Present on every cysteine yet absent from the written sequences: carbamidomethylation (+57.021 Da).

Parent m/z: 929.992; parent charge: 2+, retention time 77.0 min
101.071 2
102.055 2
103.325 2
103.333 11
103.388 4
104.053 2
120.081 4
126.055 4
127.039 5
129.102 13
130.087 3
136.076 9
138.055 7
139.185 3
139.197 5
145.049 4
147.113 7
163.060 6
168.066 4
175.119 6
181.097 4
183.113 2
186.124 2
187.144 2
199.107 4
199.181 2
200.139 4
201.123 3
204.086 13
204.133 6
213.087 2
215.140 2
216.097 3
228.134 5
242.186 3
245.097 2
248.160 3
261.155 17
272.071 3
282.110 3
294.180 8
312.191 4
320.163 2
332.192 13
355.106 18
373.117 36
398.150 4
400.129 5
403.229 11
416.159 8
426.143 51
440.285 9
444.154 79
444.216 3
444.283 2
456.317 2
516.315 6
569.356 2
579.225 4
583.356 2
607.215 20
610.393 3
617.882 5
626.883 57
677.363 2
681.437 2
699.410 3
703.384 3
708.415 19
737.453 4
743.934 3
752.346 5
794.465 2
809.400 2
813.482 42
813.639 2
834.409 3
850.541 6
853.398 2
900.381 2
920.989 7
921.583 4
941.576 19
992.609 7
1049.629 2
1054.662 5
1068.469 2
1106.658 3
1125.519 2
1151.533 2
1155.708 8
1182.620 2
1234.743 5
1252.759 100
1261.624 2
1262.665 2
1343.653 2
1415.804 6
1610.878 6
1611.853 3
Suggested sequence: (-17.03)-QCTAYPTLKPTVLAAGGK - secure
Calculated mass: 1857.9659 Da
Intensity explained: 75%
Backbone bonds with an ion: 14 of 17
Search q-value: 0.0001
Protein: DJ-1/PfpI domain-containing protein (AXG93_115s1600, A0A176W651)
Protein's organism: Marchantia polymorpha
Interpreted peaks:
* 1252.76 = y13
* 444.15 = b4
* 626.88 = y13^2+
* 426.14 = b4-H2O
* 813.48 = y9
* 373.12 = b3
* 607.22 = b5
* 941.58 = y10
* 708.42 = y14^2+
* 355.11 = b3-H2O
* 261.16 = y3
* 129.10 = y1-H2O
* 332.19 = y4
* 403.23 = y5
* 440.29 = int(PTLK)
* 136.08 = immonium Y
* 294.18 = int(PTL-H2O)
* 416.16 = a4
* 1155.71 = y12
* 147.11 = y1
* 920.99 = precursor-H2O^2+
* 204.13 = y2
* 516.32 = y6
* 617.88 = y13-H2O^2+
* 1054.66 = y11
* 1234.74 = y13-H2O
* 579.23 = a5
* 312.19 = int(PTL)
* 181.10 = int(PT-H2O)
* 199.11 = int(PT)
* 201.12 = int(TV)
* 743.93 = y15^2+
* 242.19 = int(LK)
* 272.07 = b2
* 130.09 = y1-NH3
* 101.07 = immonium Q
* 794.47 = y16^2+
* 1343.65 = b12
* 186.12 = y2-H2O
* 215.14 = int(TL)
* 183.11 = int(TV-H2O)
* 569.36 = y12-H2O^2+
* 187.14 = int(TL-CO)

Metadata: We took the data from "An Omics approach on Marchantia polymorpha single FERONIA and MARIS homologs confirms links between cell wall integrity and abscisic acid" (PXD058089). In terms of species, the sample is from Marchantia polymorpha. Sample details: run type: fraction series; material: thallus with rhizoids; pooled conditions: Tak-1, Tak-2, Mpfer-1, Mpmri-1; extract: strong cation exchange fractionation; fraction: SCX fraction 5. Enzyme used for proteolysis: trypsin. Instrument and fragmentation method: Q Exactive Plus, HCD.